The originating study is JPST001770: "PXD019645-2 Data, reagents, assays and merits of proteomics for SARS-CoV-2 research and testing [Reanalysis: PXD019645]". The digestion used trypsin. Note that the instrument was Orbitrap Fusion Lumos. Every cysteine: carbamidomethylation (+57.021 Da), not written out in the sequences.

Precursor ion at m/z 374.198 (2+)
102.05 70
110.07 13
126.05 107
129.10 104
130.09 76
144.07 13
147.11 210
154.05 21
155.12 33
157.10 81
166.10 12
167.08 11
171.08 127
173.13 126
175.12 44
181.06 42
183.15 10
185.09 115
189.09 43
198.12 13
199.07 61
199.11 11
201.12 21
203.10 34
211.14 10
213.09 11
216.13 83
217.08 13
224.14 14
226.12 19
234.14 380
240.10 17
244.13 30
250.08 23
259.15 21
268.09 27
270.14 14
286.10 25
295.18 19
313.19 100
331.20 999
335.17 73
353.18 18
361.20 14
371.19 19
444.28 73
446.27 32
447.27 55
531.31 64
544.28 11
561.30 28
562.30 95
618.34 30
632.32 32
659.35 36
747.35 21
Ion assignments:
y1	147.11
y2	234.14
y3	331.20
y4	444.28
y5	531.31
y6	618.34
b2	217.08
y1-18	129.10
y1-17	130.09
y2-18	216.13
y3-18	313.19
b2-18	199.07
b3-18	286.10
a1	102.05
a2	189.09
PS-28 internal	157.10
PS-18 internal	167.08
SL-28 internal	173.13
LP-28 internal	183.15
PS internal	185.09
SL internal	201.12
LP internal	211.14
Assignment: ESSLPSK
Reliability: 99%
Elemental formula: C31H54N8O13
Calculated mass: 746.3810 Da
Intensity explained: 71%
Bond coverage: 6 of 6
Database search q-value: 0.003
Order not fixed by the main ion series: none